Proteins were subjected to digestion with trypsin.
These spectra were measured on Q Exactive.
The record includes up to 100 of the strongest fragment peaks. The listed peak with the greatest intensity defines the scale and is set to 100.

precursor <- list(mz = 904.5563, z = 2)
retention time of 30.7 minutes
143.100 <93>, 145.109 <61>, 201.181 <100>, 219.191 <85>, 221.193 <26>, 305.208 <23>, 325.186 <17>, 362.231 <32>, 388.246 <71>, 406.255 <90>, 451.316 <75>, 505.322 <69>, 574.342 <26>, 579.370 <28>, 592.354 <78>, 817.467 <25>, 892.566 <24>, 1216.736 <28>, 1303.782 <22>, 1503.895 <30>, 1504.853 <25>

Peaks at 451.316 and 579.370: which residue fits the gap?
The spacing of 128.054 matches glutamine (Q), whose residue mass is 128.059.

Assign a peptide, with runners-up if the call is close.
[iTRAQ8plex]-TVSPQVSLLQK[iTRAQ8plex]
Match confidence: confident, 99%

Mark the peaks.
y1 +K[iTRAQ8plex] 451.316, y2 +Q 579.370, y5 +SLL 892.566, y8 +PQV 1216.736, y9 +S 1303.782, b1 +[iTRAQ8plex]-T 406.255, b2 +V 505.322, b3 +S 592.354, b5 +PQ 817.467, b3-H2O 574.342, whole tag 305.208